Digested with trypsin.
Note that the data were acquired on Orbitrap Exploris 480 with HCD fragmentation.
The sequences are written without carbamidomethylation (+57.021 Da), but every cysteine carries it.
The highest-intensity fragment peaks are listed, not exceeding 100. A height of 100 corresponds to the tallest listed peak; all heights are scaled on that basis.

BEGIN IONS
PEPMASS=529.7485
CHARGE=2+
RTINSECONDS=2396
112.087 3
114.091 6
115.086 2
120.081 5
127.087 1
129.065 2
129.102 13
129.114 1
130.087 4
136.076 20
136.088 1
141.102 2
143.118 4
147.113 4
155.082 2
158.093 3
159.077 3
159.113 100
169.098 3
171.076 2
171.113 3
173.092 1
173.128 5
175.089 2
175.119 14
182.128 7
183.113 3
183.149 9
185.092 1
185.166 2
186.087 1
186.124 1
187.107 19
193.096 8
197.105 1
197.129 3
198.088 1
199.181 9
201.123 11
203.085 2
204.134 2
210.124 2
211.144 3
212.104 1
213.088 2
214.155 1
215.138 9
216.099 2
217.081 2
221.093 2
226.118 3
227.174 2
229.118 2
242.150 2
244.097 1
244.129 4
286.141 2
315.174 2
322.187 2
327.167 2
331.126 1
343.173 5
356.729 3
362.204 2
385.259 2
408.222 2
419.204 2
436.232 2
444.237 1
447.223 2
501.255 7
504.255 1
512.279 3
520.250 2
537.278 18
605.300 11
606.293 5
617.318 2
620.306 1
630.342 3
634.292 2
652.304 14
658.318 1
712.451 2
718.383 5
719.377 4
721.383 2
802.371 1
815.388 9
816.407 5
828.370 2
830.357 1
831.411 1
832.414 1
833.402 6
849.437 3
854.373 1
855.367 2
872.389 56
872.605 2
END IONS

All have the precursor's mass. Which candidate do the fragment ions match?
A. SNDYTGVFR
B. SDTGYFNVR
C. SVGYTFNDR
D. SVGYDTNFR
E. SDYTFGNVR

It's D: SVGYDTNFR. Number of matched b and y ions: 2 for A, 1 for B, 5 for C, 8 for D and 1 for E.

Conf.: 99%
Marked peaks: 175.12 -> y1, 322.19 -> y2, 436.23 -> y3, 537.28 -> y4, 652.30 -> y5, 872.39 -> y7, 187.11 -> b2, 244.13 -> b3, 158.09 -> y1-NH3, 419.20 -> y3-NH3, 520.25 -> y4-NH3, 634.29 -> y5-H2O, 854.37 -> y7-H2O, 855.37 -> y7-NH3, 169.10 -> b2-H2O, 226.12 -> b3-H2O, 159.11 -> a2, 193.10 -> internal GY-CO, 198.09 -> internal TN-H2O, 216.10 -> internal TN, 217.08 -> internal DT, 221.09 -> internal GY, 331.13 -> internal DTN, 112.09 -> immonium R-NH3, 120.08 -> immonium F, 129.11 -> immonium R, 136.08 -> immonium Y